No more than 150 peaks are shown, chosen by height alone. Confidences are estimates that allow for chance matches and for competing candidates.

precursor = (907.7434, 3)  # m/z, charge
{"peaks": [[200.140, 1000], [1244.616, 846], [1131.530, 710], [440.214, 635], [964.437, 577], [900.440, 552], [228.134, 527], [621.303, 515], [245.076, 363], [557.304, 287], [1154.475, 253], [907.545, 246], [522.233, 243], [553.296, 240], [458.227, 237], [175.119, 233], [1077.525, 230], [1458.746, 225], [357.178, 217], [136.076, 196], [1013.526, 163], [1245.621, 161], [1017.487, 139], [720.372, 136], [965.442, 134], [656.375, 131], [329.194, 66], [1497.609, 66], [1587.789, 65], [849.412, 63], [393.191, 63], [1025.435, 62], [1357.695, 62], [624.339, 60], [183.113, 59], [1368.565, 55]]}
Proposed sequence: FREGYEQDEVDEFLDEVVEAM[Oxidation]R
Match probability: 0.99
Mods: oxidation on M21; Calculated monoisotopic mass: 2720.1912 Da; Precursor mass error: +6.3 ppm; Explained intensity: 41%; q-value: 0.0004; Observed mass: 2720.208 Da; Order not shown by the fragments: F1-D8, V10-D11, A20-M21
Fragment ions: 964.437 y8; 900.440 y8-CH4SO; 621.303 y5; 557.304 y5-CH4SO; 1154.475 b9; 522.233 y4; 175.119 y1; 1077.525 y9; 136.076 Y immonium; 1013.526 y9-CH4SO; 720.372 y6; 965.442 y8 M+1; 656.375 y6-CH4SO; 329.194 y3-CH4SO; 1497.609 b12; 849.412 y7; 393.191 y3; 1025.435 b8; 1368.565 b11

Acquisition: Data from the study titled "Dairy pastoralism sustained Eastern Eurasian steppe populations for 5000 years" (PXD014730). Conditions of this sample: organism: Homo sapiens (ancient); material: dental calculus; extract: demineralized, SP3 protein extraction. The protease here was trypsin. Instrument | Q Exactive.